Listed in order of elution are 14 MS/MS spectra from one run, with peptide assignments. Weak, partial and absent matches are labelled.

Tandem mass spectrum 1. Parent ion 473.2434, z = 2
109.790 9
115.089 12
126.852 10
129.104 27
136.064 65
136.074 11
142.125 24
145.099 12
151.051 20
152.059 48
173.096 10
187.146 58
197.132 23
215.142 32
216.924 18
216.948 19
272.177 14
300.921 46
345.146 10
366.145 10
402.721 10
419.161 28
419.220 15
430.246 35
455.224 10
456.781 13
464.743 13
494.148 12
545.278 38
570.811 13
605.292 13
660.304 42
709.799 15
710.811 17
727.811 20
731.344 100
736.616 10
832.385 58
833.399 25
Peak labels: 272.177 -> y2, 430.246 -> y4, 545.278 -> y5, 660.304 -> y6, 731.344 -> y7, 832.385 -> y8, 215.142 -> b2, 197.132 -> b2-H2O, 187.146 -> a2, 145.099 -> internal TA-CO, 173.096 -> internal TA
Leading candidate: ITADN[Deamidated]GTPR (confidence 0.99)
PTMs: deamidation on N5
Theoretical neutral mass: 944.4563 Da

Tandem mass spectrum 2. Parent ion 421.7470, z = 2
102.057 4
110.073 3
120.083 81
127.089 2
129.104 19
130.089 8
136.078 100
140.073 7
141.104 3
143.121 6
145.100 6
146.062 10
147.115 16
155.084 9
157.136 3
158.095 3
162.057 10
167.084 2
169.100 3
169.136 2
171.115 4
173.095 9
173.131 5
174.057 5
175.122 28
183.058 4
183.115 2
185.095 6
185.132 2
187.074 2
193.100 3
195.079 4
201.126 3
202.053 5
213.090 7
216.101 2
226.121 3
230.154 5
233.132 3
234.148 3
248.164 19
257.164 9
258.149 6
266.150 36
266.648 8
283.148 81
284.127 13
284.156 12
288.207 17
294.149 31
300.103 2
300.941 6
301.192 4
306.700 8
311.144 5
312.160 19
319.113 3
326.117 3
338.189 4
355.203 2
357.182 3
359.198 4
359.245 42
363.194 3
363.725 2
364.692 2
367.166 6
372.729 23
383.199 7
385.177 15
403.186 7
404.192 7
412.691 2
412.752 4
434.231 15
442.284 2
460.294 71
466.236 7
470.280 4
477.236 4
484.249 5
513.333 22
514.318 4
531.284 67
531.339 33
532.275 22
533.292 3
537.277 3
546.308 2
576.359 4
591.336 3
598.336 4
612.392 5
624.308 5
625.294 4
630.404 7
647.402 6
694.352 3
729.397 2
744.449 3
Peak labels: 175.122 -> y1, 288.207 -> y2, 359.245 -> y3, 460.294 -> y4, 630.404 -> y6, 213.090 -> b2, 312.160 -> b3, 383.199 -> b4, 484.249 -> b5, 158.095 -> y1-NH3, 442.284 -> y4-H2O, 257.164 -> y5-H2O²⁺, 612.392 -> y6-H2O, 306.700 -> y6-H2O²⁺, 195.079 -> b2-H2O, 294.149 -> b3-H2O, 466.236 -> b5-H2O, 537.277 -> b6-H2O, 185.095 -> a2, 355.203 -> a4, 102.057 -> Imm-E
Leading candidate: [Glu->pyro-Glu]-ETVATAIR (confidence 0.70)

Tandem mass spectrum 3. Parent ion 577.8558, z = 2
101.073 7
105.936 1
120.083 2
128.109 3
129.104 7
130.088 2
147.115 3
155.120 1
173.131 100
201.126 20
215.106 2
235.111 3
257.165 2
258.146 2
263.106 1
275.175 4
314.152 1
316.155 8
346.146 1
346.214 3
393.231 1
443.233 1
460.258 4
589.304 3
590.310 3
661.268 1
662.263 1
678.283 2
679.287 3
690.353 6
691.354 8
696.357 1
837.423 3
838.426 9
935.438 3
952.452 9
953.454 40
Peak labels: 147.115 -> y1, 130.088 -> y1-NH3, 258.146 -> y2-H2O, 275.175 -> b5-H2O²⁺
Leading candidate: KVIEPITPEK isolated at M+1 (confidence 0.25)

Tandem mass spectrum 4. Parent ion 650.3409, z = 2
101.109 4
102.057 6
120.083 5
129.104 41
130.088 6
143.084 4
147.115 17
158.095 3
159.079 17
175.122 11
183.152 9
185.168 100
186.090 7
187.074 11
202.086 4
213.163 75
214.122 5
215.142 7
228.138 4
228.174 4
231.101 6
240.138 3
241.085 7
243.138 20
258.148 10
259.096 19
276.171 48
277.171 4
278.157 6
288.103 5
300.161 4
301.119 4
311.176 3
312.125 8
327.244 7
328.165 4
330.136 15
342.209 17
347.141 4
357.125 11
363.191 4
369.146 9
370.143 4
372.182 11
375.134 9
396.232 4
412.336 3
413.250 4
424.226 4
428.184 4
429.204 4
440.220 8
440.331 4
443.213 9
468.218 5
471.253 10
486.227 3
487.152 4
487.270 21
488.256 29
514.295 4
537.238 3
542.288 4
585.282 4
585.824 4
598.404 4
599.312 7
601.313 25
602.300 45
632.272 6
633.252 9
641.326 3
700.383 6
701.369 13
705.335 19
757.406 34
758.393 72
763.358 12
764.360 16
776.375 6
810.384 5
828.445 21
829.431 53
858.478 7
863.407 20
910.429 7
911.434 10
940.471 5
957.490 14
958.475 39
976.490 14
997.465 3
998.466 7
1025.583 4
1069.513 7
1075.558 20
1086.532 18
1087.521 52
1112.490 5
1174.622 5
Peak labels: 175.122 -> y1, 276.171 -> y2, 488.256 -> y4, 602.300 -> y5, 701.369 -> y6, 758.393 -> y7, 829.431 -> y8, 958.475 -> y9, 1087.521 -> y10, 213.163 -> b2, 342.209 -> b3, 471.253 -> b4, 542.288 -> b5, 599.312 -> b6, 158.095 -> y1-NH3, 940.471 -> y9-H2O, 1069.513 -> y10-H2O, 185.168 -> a2, 514.295 -> a5, 214.122 -> internal VN, 215.142 -> internal LE-CO, 228.138 -> internal AGV, 231.101 -> internal EE-CO, 241.085 -> internal EE-H2O, 243.138 -> internal LE, 259.096 -> internal EE, 311.176 -> internal VNP, 312.125 -> internal EEA-H2O, 330.136 -> internal EEA, 372.182 -> internal LEE, 428.184 -> internal NPN[Deamidated]T, 102.057 -> Imm-E
Leading candidate: VLEEAGVNPN[Deamidated]TR (confidence 0.95)
PTMs: deamidation on N10
Theoretical neutral mass: 1298.6466 Da

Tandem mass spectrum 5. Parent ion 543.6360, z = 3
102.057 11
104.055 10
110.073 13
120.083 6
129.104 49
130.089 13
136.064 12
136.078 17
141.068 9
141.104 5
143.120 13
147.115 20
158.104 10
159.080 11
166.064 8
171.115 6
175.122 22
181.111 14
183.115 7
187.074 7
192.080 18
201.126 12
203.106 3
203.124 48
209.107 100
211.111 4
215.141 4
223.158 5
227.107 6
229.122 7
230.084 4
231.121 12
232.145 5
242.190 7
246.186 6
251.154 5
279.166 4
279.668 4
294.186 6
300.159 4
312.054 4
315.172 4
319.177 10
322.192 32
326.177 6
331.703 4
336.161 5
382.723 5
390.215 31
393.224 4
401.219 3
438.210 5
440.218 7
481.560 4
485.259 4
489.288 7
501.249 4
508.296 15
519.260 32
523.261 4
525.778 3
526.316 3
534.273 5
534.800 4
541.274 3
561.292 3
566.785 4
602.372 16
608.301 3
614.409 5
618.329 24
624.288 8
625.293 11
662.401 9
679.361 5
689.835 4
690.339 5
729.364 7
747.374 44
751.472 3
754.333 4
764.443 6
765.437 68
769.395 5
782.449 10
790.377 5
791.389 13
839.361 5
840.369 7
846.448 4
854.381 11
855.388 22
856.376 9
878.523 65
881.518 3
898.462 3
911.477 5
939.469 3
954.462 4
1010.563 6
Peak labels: 175.122 -> y1, 232.145 -> y2, 319.177 -> y3, 390.215 -> y4, 519.260 -> y5, 618.329 -> y6, 747.374 -> y7, 846.448 -> y8, 242.190 -> b2, 782.449 -> b7, 881.518 -> b8, 1010.563 -> b9, 501.249 -> y5-H2O, 729.364 -> y7-H2O, 764.443 -> b7-H2O, 382.723 -> b7-H2O²⁺, 102.057 -> Imm-E
Leading candidate: IKPEVNTVEVEASGR isolated at M+1 (confidence 0.99)
PTMs: none
Theoretical neutral mass: 1626.8577 Da

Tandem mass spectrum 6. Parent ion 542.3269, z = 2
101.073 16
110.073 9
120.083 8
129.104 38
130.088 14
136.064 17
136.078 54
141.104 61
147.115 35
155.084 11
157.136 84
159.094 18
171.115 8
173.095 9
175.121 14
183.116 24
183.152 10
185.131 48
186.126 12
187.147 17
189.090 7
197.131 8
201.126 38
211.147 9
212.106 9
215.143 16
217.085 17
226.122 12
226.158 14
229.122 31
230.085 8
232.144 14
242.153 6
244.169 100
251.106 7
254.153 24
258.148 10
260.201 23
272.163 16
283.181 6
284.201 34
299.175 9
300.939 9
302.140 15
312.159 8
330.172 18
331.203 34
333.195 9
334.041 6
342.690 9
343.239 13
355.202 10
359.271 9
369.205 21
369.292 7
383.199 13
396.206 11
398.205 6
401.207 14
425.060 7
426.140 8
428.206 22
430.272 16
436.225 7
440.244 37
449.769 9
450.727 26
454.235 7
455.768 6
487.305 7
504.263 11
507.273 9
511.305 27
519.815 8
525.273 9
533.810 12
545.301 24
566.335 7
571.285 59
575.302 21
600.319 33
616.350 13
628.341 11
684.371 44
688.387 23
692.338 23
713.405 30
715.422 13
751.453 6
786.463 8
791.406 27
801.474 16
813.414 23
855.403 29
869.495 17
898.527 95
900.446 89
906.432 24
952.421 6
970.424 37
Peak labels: 147.115 -> y1, 333.195 -> y2, 504.263 -> y4, 575.302 -> y5, 688.387 -> y6, 801.474 -> y7, 898.527 -> y8, 449.769 -> y8²⁺, 186.126 -> b1, 283.181 -> b2, 751.453 -> b7, 129.104 -> y1-H2O, 130.088 -> y1-NH3, 533.810 -> parent-NH3²⁺, 159.094 -> Imm-W
Leading candidate: [Carbamidomethyl]-KPIIAGNWK (confidence 0.40)

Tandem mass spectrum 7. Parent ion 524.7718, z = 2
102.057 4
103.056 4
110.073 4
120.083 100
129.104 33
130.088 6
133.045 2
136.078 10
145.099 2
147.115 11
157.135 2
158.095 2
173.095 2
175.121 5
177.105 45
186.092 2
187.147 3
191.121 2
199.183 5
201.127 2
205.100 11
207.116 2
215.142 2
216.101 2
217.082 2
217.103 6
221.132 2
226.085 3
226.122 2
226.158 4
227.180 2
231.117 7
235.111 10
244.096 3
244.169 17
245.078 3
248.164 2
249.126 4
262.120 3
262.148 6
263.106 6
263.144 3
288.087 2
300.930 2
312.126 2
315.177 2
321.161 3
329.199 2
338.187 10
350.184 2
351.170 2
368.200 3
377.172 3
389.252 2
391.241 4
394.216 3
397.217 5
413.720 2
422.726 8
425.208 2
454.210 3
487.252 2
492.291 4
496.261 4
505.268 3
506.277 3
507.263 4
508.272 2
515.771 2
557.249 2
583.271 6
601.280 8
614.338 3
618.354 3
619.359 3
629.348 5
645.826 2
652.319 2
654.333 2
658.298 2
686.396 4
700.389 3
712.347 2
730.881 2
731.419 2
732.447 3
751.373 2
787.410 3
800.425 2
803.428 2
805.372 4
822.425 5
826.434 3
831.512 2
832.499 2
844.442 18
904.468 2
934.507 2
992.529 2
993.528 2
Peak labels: 147.115 -> y1, 244.169 -> y2, 391.241 -> y3, 492.291 -> y4, 629.348 -> y5, 315.177 -> y5²⁺, 700.389 -> y6, 787.410 -> y7, 394.216 -> y7²⁺, 844.442 -> y8, 422.726 -> y8²⁺, 496.261 -> y9²⁺, 205.100 -> b2, 262.120 -> b3, 557.249 -> b6, 658.298 -> b7, 805.372 -> b8, 129.104 -> y1-H2O, 130.088 -> y1-NH3, 226.158 -> y2-H2O, 826.434 -> y8-H2O, 413.720 -> y8-H2O²⁺, 487.252 -> y9-H2O²⁺, 177.105 -> a2, 515.771 -> parent-H2O²⁺, 216.101 -> internal GSA, 221.132 -> internal TF-CO, 231.117 -> internal TF-H2O, 249.126 -> internal TF, 110.073 -> Imm-H, 120.083 -> Imm-F
Leading candidate: GFGSAHTFPK (confidence 0.99)
PTMs: none
Theoretical neutral mass: 1047.5138 Da

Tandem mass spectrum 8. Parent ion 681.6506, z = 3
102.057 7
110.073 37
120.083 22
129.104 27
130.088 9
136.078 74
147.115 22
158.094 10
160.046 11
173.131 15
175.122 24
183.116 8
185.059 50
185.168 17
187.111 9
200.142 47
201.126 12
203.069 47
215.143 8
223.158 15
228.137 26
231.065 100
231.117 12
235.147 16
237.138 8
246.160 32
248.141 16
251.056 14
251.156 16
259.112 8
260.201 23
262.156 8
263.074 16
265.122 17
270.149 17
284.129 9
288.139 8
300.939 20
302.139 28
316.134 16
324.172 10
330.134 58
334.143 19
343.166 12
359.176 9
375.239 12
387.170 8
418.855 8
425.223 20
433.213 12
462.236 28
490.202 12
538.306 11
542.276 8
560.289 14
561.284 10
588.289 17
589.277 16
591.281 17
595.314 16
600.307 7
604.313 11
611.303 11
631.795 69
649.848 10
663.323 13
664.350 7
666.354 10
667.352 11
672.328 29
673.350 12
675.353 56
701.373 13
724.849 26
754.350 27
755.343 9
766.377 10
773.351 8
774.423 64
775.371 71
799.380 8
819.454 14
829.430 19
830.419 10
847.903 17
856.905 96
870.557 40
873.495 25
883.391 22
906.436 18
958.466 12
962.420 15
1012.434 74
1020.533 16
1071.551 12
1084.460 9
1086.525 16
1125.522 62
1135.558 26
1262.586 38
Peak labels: 175.122 -> y1, 246.160 -> y2, 462.236 -> y4, 591.281 -> y5, 754.350 -> y6, 883.391 -> y7, 1012.434 -> y8, 1125.522 -> y9, 1262.586 -> y10, 631.795 -> y10²⁺, 724.849 -> y12²⁺, 775.371 -> y13²⁺, 856.905 -> y14²⁺, 906.436 -> y15²⁺, 231.065 -> b2, 330.134 -> b3, 158.094 -> y1-NH3, 672.328 -> y11-H2O²⁺, 847.903 -> y14-H2O²⁺, 203.069 -> a2, 302.139 -> a3, 187.111 -> internal SV, 223.158 -> internal HI-CO, 237.138 -> internal VH, 251.156 -> internal HI, 265.122 -> internal YT, 324.172 -> internal SVH, 425.223 -> internal TSVH, 102.057 -> Imm-E, 110.073 -> Imm-H, 136.078 -> Imm-Y
Leading candidate: DDVYTSVHIEEYESEAR isolated at M+1 (confidence 0.99)
PTMs: none
Theoretical neutral mass: 2040.8912 Da

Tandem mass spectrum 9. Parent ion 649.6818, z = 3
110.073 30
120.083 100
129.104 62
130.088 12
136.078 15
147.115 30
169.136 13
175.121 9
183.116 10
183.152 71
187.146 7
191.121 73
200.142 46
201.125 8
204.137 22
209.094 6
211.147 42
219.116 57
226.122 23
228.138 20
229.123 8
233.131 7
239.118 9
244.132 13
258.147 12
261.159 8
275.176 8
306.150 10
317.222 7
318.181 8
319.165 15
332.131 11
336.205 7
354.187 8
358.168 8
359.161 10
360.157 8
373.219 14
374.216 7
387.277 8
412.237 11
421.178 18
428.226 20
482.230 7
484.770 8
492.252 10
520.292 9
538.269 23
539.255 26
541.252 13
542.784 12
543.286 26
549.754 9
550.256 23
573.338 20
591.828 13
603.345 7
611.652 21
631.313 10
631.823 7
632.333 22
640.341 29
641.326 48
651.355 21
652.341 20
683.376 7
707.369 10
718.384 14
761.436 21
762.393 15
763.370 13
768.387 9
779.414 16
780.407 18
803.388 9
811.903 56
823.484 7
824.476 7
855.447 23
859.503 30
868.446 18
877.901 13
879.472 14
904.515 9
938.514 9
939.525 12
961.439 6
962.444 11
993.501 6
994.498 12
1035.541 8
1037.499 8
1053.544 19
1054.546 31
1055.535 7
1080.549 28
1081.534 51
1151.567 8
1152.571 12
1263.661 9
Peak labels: 147.115 -> y1, 275.176 -> y2, 412.237 -> y3, 904.515 -> y7, 1263.661 -> y10, 632.333 -> y10²⁺, 768.387 -> y13²⁺, 811.903 -> y14²⁺, 868.446 -> y15²⁺, 611.652 -> y16³⁺, 211.147 -> b2, 683.376 -> b7, 129.104 -> y1-H2O, 130.088 -> y1-NH3, 258.147 -> y2-NH3, 803.388 -> y14-NH3²⁺, 183.152 -> a2, 110.073 -> Imm-H
Leading candidate: LPISSANPMMHEIIHQK isolated at M+1 (confidence 0.99)
PTMs: none
Theoretical neutral mass: 1944.9914 Da

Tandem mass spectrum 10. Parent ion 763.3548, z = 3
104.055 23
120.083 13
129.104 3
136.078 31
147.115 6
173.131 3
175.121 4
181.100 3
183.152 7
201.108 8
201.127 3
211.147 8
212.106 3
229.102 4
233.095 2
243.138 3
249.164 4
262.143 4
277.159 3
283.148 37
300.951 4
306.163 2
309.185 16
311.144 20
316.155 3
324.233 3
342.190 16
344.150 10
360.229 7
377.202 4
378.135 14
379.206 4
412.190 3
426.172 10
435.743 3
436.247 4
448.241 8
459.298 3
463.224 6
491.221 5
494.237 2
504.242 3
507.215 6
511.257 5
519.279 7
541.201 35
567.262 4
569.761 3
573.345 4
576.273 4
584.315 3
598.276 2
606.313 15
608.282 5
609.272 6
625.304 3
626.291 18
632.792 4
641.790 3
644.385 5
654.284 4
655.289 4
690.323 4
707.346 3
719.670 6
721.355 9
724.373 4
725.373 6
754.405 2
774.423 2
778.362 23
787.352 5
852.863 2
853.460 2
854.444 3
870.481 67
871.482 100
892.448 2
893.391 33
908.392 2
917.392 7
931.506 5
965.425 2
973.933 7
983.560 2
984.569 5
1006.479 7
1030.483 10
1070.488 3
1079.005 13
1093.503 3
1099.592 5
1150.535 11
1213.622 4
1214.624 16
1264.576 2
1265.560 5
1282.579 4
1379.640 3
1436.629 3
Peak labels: 175.121 -> y1, 306.163 -> y2, 377.202 -> y3, 448.241 -> y4, 519.279 -> y5, 606.313 -> y6, 778.362 -> y8, 893.391 -> y9, 1006.479 -> y10, 1093.503 -> y11, 1150.535 -> y12, 1265.560 -> y13, 1436.629 -> y15, 787.352 -> y16²⁺, 852.863 -> y17²⁺, 917.392 -> y18²⁺, 973.933 -> y19²⁺, 1030.483 -> y20²⁺, 1079.005 -> y21²⁺, 719.670 -> y21³⁺, 229.102 -> b2, 342.190 -> b3, 584.315 -> b5, 569.761 -> b10²⁺, 598.276 -> b11²⁺, 1282.579 -> b12, 641.790 -> b12²⁺, 567.262 -> y12-NH3²⁺, 908.392 -> y18-H2O²⁺, 965.425 -> y19-NH3²⁺, 1070.488 -> y21-NH3²⁺, 1264.576 -> b12-H2O, 632.792 -> b12-H2O²⁺, 201.108 -> a2, 316.155 -> internal SID, 324.233 -> internal PLI, 104.055 -> Imm-M
Leading candidate: MPLIEMHGNN[Deamidated]GSIDGDSAAAMR (confidence 0.85); else MPLIEMHGN[Deamidated]NGSIDGDSAAAMR (confidence 0.15)
These differ only in where the modification sits.
PTMs: deamidation on N10
Theoretical neutral mass: 2287.0031 Da

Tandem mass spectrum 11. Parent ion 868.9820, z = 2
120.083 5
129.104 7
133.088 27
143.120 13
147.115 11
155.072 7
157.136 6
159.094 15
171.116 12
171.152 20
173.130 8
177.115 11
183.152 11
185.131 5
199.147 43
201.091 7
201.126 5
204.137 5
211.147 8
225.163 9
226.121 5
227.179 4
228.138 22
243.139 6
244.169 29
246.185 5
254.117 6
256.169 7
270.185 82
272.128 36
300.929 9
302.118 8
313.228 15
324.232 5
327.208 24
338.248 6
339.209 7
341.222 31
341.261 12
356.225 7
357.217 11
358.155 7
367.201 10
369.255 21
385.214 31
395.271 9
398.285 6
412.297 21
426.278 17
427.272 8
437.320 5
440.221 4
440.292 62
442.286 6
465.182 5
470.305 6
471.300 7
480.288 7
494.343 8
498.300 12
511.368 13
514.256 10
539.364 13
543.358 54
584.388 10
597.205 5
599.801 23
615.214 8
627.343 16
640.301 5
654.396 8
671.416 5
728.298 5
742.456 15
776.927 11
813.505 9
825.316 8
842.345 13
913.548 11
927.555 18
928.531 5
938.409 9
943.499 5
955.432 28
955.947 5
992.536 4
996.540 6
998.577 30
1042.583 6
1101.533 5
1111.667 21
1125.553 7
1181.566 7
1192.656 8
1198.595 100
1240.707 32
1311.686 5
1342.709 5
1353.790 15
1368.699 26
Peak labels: 147.115 -> y1, 244.169 -> y2, 471.300 -> y4, 584.388 -> y5, 1101.533 -> y10, 1198.595 -> y11, 599.801 -> y11²⁺, 1311.686 -> y12, 1368.699 -> y13, 199.147 -> b2, 270.185 -> b3, 369.255 -> b4, 426.278 -> b5, 539.364 -> b6, 129.104 -> y1-H2O, 1181.566 -> y11-NH3, 171.152 -> a2, 341.261 -> a4, 398.285 -> a5, 511.368 -> a6, 228.138 -> internal AVG, 327.208 -> internal VAVG, 341.222 -> internal LNI, 615.214 -> internal PSD[Dehydrated]SMD
Leading candidate: VVAVGLPSD[Dehydrated]SMDLNIPK (confidence 0.25); else VVAVGLPSDSMD[Dehydrated]LNIPK (confidence 0.25); else VVAVGLPS[Dehydrated]DSMDLNIPK (confidence 0.20); else VVAVGLPSDS[Dehydrated]MDLNIPK (confidence 0.20)
These differ only in where the modification sits.

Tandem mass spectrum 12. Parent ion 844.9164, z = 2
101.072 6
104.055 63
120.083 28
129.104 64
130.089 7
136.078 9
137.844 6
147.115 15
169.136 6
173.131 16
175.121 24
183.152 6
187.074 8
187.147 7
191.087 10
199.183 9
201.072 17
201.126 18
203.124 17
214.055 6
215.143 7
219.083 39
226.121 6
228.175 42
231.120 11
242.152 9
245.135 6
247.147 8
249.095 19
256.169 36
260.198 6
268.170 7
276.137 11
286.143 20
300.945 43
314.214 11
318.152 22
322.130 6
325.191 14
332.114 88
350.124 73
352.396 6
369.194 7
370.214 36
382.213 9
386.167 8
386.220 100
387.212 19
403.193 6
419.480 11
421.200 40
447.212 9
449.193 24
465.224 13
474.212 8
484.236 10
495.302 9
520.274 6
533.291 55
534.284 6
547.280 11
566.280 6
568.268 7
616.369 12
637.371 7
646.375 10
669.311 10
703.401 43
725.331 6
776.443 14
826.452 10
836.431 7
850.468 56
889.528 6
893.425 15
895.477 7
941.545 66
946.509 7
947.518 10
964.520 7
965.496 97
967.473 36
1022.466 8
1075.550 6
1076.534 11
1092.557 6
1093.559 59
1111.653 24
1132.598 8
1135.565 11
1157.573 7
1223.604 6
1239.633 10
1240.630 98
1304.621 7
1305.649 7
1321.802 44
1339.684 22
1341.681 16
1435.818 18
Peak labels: 175.121 -> y1, 386.220 -> y3, 533.291 -> y4, 646.375 -> y5, 703.401 -> y6, 850.468 -> y7, 965.496 -> y8, 1093.559 -> y9, 547.280 -> y9²⁺, 1240.630 -> y10, 1339.684 -> y11, 219.083 -> b2, 350.124 -> b3, 449.193 -> b4, 369.194 -> y3-NH3, 1076.534 -> y9-NH3, 1223.604 -> y10-NH3, 201.072 -> b2-H2O, 332.114 -> b3-H2O, 191.087 -> a2, 322.130 -> a3, 421.200 -> a4, 203.124 -> internal MV-CO, 231.120 -> internal MV, 247.147 -> internal VF, 276.137 -> internal FQ, 318.152 -> internal SMV, 465.224 -> internal SMVF, 101.072 -> Imm-Q, 104.055 -> Imm-M, 120.083 -> Imm-F
Leading candidate: MSMVFQN[Deamidated]FGLFPNR (confidence 0.99)
PTMs: deamidation on N7
Theoretical neutral mass: 1687.7851 Da

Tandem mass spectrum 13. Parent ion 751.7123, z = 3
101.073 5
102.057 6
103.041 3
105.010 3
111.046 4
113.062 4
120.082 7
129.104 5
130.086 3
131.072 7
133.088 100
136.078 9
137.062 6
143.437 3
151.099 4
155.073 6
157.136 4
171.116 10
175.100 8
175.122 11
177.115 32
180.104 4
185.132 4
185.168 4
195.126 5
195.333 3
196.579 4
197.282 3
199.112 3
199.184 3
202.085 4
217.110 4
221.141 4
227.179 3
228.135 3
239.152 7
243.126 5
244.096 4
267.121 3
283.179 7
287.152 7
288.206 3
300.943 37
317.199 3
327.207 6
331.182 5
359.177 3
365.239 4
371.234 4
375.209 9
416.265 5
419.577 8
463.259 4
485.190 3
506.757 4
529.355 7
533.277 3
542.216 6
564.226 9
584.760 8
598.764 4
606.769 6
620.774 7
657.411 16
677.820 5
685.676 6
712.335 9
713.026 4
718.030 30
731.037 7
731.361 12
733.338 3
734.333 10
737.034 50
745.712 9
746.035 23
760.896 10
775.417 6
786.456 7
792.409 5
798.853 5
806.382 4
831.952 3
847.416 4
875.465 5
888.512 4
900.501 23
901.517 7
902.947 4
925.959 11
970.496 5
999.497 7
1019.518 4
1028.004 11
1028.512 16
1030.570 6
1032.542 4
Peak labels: 175.122 -> y1, 317.199 -> y3, 416.265 -> y4, 529.355 -> y5, 657.411 -> y7, 786.456 -> y8, 900.501 -> y9, 760.896 -> y14²⁺, 925.959 -> y18²⁺, 999.497 -> y19²⁺, 1028.004 -> y20²⁺, 685.676 -> y20³⁺, 718.030 -> y21³⁺, 199.112 -> b2, 171.116 -> a2, 228.135 -> a3, 745.712 -> parent-H2O³⁺, 746.035 -> parent-NH3³⁺, 102.057 -> Imm-E, 120.082 -> Imm-F, 1028.512 -> y20²⁺ M+1
Leading candidate: TPGFSGADLENLLNEGALVAAR, carrying a calcium ion in place of two protons (+37.947 Da) at an undetermined site (confidence 0.90)

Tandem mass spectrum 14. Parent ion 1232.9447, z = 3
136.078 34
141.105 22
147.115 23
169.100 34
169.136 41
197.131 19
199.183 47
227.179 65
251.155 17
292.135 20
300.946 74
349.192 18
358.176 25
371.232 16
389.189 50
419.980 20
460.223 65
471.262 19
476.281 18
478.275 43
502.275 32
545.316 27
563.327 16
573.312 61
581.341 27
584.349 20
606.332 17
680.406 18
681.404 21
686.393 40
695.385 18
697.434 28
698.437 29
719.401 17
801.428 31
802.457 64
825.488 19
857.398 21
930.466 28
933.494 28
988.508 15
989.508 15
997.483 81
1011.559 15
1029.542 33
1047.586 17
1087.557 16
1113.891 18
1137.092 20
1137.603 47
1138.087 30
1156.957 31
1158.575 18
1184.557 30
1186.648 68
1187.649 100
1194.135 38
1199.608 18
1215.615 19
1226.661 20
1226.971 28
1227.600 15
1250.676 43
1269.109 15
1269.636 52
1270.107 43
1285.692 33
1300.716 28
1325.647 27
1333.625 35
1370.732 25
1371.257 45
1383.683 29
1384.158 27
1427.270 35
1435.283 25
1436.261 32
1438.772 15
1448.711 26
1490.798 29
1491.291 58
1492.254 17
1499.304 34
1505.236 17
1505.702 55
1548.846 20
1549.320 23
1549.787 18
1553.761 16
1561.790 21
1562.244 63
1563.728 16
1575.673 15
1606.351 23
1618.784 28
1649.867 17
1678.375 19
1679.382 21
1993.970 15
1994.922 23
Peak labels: 147.115 -> y1, 581.341 -> y5, 695.385 -> y7, 1994.922 -> y18, 1184.557 -> y21²⁺, 1383.683 -> y25²⁺, 1505.702 -> y27²⁺, 1562.244 -> y28²⁺, 1618.784 -> y29²⁺, 169.100 -> b2, 460.223 -> b4, 573.312 -> b5, 686.393 -> b6, 801.428 -> b7, 930.466 -> b8, 1029.542 -> b9, 1158.575 -> b10, 1215.615 -> b11, 563.327 -> y5-H2O, 141.105 -> a2, 545.316 -> a5, 389.189 -> internal PYQ, 502.275 -> internal PYQL, 136.078 -> Imm-Y
Leading candidate: APYQLLDEVEGLEMIPLAHIEN[Deamidated]C[Carbamidomethyl]C[Carbamidomethyl]GFGGTFSVK isolated at M+1 (confidence 0.75); else APYQLLDEVEGLEMIPLAHIENC[Carbamidomethyl]C[Carbamidomethyl]GFGGTFSVK isolated at M+2 (confidence 0.10)
Either deamidation, or the instrument picked a heavier isotope.

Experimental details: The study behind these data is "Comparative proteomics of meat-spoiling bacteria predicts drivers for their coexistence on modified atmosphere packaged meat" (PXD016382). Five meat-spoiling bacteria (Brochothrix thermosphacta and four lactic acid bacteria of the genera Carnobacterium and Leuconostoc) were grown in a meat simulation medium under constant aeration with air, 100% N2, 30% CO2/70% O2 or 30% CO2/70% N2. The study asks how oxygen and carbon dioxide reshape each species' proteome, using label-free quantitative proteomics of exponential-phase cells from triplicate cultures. The protease here was trypsin. Instrument: Q Exactive HF-X; fragmentation: HCD.